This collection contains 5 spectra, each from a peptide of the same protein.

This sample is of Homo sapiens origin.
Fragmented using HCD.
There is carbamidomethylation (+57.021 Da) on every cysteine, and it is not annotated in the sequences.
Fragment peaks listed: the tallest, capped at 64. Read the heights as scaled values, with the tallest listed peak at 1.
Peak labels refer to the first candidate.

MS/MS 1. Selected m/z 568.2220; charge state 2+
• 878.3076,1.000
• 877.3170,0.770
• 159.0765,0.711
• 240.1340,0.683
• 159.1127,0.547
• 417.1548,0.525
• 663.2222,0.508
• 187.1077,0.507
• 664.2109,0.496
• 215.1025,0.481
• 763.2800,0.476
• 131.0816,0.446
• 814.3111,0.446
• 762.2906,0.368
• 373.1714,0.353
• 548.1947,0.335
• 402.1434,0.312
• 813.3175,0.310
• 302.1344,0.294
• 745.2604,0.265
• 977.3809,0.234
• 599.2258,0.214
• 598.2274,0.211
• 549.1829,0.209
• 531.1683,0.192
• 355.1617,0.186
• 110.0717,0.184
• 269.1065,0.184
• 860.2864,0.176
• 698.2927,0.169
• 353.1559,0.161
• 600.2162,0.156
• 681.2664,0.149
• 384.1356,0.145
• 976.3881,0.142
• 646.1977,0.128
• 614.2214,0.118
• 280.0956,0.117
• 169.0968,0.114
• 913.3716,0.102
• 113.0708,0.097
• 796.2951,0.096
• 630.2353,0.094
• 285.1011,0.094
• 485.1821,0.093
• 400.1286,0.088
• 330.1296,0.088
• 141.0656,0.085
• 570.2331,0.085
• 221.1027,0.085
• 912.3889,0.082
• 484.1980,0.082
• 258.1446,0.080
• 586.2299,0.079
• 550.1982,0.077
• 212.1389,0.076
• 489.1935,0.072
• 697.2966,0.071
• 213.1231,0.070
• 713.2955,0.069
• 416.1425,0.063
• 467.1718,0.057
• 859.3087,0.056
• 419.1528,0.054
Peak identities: {"402.1434": "y3", "549.1829": "y4", "664.2109": "y5", "763.2800": "y6", "878.3076": "y7", "977.3809": "y8", "489.1935": "y8++", "159.0765": "b2", "258.1446": "b3", "373.1714": "b4", "384.1356": "y3-H2O", "485.1821": "y4-CH4SO", "531.1683": "y4-H2O", "600.2162": "y5-CH4SO", "646.1977": "y5-H2O", "745.2604": "y6-H2O", "814.3111": "y7-CH4SO", "860.2864": "y7-H2O", "913.3716": "y8-CH4SO", "141.0656": "b2-H2O", "240.1340": "b3-H2O", "355.1617": "b4-H2O", "131.0816": "a2", "159.1127": "internal SV-CO", "169.0968": "internal SV-H2O", "187.1077": "internal SV", "215.1025": "internal VD", "269.1065": "internal HM", "285.1011": "internal M[Oxidation]H", "302.1344": "internal SVD", "330.1296": "internal DVD", "400.1286": "internal DM[Oxidation]H", "416.1425": "internal M[Oxidation]HM", "110.0717": "imm H"}
Putative peptide: ASVDVDM[Oxidation]HMD
ID confidence: 95%

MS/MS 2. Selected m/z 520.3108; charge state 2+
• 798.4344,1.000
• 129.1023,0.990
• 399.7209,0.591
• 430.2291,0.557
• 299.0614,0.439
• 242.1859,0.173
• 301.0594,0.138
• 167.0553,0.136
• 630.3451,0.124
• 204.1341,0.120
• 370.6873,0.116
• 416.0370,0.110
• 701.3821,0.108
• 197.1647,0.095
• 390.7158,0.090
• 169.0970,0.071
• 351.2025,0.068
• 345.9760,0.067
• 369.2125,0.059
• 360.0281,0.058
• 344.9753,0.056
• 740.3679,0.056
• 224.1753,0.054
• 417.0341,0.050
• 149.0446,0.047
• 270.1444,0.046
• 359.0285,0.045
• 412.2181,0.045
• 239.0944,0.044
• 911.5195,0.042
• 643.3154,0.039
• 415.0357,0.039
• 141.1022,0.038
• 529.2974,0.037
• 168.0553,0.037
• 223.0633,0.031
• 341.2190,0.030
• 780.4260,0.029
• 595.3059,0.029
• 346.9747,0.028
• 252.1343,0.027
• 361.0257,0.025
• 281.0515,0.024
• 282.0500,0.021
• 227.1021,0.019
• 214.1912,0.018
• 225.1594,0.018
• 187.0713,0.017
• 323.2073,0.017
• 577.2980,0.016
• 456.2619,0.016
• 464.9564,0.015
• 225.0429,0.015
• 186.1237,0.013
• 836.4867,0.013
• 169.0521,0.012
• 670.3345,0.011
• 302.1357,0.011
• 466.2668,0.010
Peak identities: {"204.1341": "y2", "430.2291": "y4", "529.2974": "y5", "630.3451": "y6", "701.3821": "y7", "798.4344": "y8", "399.7209": "y8++", "911.5195": "y9", "456.2619": "y9++", "242.1859": "b2", "836.4867": "b8", "129.1023": "y1-H2O", "186.1237": "y2-H2O", "412.2181": "y4-H2O", "780.4260": "y8-H2O", "390.7158": "y8-H2O++", "224.1753": "b2-H2O", "225.1594": "b2-NH3", "214.1912": "a2", "141.1022": "internal PA-CO", "169.0970": "internal PA", "187.0713": "internal EG", "227.1021": "internal PE", "252.1343": "internal PAT-H2O", "270.1444": "internal PAT", "369.2125": "internal PATV", "466.2668": "internal PATVP", "595.3059": "internal PATVPE"}
Putative peptide: KIPATVPEGK
ID confidence: 99%

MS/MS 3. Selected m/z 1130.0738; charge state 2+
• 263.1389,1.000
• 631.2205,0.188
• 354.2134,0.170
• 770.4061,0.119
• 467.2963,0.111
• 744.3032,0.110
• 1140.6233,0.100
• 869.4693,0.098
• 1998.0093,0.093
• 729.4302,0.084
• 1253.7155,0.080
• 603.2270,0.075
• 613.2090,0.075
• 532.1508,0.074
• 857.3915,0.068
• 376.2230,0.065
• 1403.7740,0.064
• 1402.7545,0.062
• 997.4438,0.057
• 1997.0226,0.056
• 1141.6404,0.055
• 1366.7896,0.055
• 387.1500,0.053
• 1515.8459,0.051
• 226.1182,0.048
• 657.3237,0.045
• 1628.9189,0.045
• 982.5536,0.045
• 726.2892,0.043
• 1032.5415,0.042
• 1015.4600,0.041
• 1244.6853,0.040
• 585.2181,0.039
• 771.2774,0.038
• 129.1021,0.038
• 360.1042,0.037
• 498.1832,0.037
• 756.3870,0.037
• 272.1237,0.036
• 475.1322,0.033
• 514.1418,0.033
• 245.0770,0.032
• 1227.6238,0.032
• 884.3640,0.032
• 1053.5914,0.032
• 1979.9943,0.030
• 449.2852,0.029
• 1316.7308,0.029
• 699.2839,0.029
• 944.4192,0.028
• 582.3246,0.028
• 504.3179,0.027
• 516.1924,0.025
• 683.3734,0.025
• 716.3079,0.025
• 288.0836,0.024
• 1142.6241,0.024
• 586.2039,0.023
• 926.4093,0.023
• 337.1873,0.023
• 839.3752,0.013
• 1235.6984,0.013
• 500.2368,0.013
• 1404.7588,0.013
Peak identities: {"263.1389": "y2", "376.2230": "y3", "504.3179": "y4", "729.4302": "y6", "1032.5415": "y9", "1244.6853": "y11", "1402.7545": "y13", "1515.8459": "y14", "1628.9189": "y15", "245.0770": "b2", "360.1042": "b3", "475.1322": "b4", "532.1508": "b5", "631.2205": "b6", "744.3032": "b7", "857.3915": "b8", "944.4192": "b9", "1015.4600": "b10", "1227.6238": "b12", "1997.0226": "b19", "514.1418": "b5-H2O", "613.2090": "b6-H2O", "726.2892": "b7-H2O", "839.3752": "b8-H2O", "926.4093": "b9-H2O", "997.4438": "b10-H2O", "1979.9943": "b19-NH3", "603.2270": "a6", "716.3079": "a7", "226.1182": "internal PQ", "272.1237": "internal DGV", "288.0836": "internal DDG", "354.2134": "internal PQK", "387.1500": "internal DDGV", "467.2963": "internal PQKL", "1998.0093": "b19 M+1"}
Putative peptide: DEDDGVILSAIVSTDPQKLPF
ID confidence: 99%

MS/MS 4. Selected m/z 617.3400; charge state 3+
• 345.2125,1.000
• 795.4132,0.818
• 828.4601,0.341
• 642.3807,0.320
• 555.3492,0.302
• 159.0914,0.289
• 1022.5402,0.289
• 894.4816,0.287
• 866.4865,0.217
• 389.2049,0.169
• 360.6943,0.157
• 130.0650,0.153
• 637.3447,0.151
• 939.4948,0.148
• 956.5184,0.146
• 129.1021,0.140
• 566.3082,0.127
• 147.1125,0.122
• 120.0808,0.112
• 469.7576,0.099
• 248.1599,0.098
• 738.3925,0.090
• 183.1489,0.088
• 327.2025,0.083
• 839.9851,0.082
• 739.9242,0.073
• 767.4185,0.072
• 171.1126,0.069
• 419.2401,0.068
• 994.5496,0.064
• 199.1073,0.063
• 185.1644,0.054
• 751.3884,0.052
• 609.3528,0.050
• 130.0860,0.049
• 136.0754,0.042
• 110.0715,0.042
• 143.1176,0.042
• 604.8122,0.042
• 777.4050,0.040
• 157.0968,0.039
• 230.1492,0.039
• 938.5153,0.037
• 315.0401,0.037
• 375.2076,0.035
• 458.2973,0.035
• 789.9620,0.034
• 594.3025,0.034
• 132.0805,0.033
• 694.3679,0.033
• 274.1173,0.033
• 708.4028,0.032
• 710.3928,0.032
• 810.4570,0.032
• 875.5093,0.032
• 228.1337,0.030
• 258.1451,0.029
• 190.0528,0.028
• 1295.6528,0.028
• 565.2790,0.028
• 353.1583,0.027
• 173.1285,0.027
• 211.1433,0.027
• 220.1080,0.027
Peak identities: {"147.1125": "y1", "248.1599": "y2", "345.2125": "y3", "458.2973": "y4", "555.3492": "y5", "642.3807": "y6", "828.4601": "y7", "956.5184": "y8", "419.2401": "b3", "566.3082": "b4", "637.3447": "b5", "738.3925": "b6", "795.4132": "b7", "894.4816": "b8", "1022.5402": "b9", "604.8122": "b10++", "1295.6528": "b11", "129.1021": "y1-H2O", "130.0860": "y1-NH3", "230.1492": "y2-H2O", "327.2025": "y3-H2O", "810.4570": "y7-H2O", "938.5153": "y8-H2O", "939.4948": "y8-NH3", "469.7576": "y8-H2O++", "360.6943": "b6-H2O++", "777.4050": "b7-H2O", "389.2049": "b7-H2O++", "609.3528": "a5", "710.3928": "a6", "767.4185": "a7", "866.4865": "a8", "994.5496": "a9", "157.0968": "internal GV", "171.1126": "internal PT-CO", "183.1489": "internal PI-CO", "199.1073": "internal PT", "211.1433": "internal PI", "228.1337": "internal VQ", "258.1451": "internal TGV", "274.1173": "internal WS", "120.0808": "imm F", "136.0754": "imm Y", "159.0914": "imm W"}
Putative peptide: RYVFATGVQWSPIPTK
ID confidence: 90%

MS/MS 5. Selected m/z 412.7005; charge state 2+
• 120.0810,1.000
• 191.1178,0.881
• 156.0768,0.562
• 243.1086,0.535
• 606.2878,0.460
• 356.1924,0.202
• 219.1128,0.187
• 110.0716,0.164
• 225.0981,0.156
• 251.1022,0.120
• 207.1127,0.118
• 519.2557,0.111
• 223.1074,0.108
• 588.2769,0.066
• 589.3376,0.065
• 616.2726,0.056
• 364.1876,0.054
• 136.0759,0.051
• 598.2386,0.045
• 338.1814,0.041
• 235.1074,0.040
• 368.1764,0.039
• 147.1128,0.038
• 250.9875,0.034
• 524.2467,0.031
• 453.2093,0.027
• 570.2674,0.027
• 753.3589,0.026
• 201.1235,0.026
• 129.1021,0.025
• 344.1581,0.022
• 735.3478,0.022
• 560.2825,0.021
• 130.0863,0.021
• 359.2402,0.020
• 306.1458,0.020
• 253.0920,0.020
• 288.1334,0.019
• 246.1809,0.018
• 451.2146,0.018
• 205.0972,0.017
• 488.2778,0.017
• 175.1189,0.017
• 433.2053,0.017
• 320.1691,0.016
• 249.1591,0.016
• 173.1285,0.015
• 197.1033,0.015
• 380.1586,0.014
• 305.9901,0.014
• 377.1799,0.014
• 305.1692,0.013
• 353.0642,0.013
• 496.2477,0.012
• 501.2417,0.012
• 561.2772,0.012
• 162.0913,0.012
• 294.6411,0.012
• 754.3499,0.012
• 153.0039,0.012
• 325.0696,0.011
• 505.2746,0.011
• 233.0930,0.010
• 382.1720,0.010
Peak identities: {"156.0768": "y1", "243.1086": "y2", "356.1924": "y3", "519.2557": "y4", "606.2878": "y5", "753.3589": "y6", "377.1799": "y6++", "219.1128": "b2", "306.1458": "b3", "225.0981": "y2-H2O", "338.1814": "y3-H2O", "501.2417": "y4-H2O", "588.2769": "y5-H2O", "294.6411": "y5-H2O++", "735.3478": "y6-H2O", "368.1764": "y6-H2O++", "288.1334": "b3-H2O", "191.1178": "a2", "173.1285": "internal LS-CO", "201.1235": "internal LS", "207.1127": "internal FS-CO", "223.1074": "internal SY-CO", "233.0930": "internal SY-H2O", "235.1074": "internal FS", "251.1022": "internal SY", "364.1876": "internal SYL", "110.0716": "imm H", "120.0810": "imm F", "136.0759": "imm Y"}
Putative peptide: AFSYLSH
ID confidence: 99%

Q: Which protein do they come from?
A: Beta,beta-carotene 15,15'-dioxygenase (BCO1, Q9HAY6).

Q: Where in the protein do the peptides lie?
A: AFSYLSH (109-115), KIPATVPEGK (200-209), RYVFATGVQWSPIPTK (419-434), DEDDGVILSAIVSTDPQKLPF (468-488), ASVDVDMHMD (503-512).

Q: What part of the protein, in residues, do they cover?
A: In residues: 64 of 547, or 12%.